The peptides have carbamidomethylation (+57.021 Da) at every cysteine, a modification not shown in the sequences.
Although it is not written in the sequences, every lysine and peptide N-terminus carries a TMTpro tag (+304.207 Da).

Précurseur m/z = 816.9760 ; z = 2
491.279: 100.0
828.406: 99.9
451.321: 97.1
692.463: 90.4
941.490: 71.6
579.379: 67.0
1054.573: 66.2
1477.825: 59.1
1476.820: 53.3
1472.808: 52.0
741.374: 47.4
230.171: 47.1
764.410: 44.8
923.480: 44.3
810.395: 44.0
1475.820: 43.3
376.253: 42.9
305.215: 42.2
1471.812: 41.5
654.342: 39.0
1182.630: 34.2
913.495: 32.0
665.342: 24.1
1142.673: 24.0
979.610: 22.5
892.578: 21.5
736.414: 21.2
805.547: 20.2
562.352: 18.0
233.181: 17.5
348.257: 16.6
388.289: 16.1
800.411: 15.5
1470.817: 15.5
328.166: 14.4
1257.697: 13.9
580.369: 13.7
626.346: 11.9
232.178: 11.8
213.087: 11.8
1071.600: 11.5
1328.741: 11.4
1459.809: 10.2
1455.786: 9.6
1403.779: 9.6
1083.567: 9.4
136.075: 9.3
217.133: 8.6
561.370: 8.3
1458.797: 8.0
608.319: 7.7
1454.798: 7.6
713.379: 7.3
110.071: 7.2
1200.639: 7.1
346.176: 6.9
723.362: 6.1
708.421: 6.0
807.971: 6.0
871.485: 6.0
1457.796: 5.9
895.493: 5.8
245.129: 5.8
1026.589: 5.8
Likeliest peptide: ADYSSILQK
Match confidence: almost certain
Modifications: only the fixed ones | Error: -0.3 ppm | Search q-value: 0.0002 | Neutral mass: 1631.937 Da
Ions assigned: 136.075 [immonium Y]; 305.215 [tag ion]; 348.257 [a1]; 376.253 [b1]; 451.321 [y1]; 491.279 [b2]; 561.370 [y2-H2O]; 562.352 [y2-NH3]; 579.379 [y2]; 626.346 [a3]; 654.342 [b3]; 692.463 [y3]; 713.379 [a4]; 723.362 [b4-H2O]; 741.374 [b4]; 800.411 [a5]; 805.547 [y4]; 807.971 [precursor-H2O 2+]; 810.395 [b5-H2O]; 828.406 [b5]; 892.578 [y5]; 913.495 [a6]; 923.480 [b6-H2O]; 941.490 [b6]; 979.610 [y6]; 1054.573 [b7]; 1142.673 [y7]; 1182.630 [b8]; 1257.697 [y8]

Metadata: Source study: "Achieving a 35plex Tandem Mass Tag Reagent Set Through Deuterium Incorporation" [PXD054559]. The sample material stems from Homo sapiens. Enzyme used for proteolysis: trypsin. The method of fragmentation was HCD.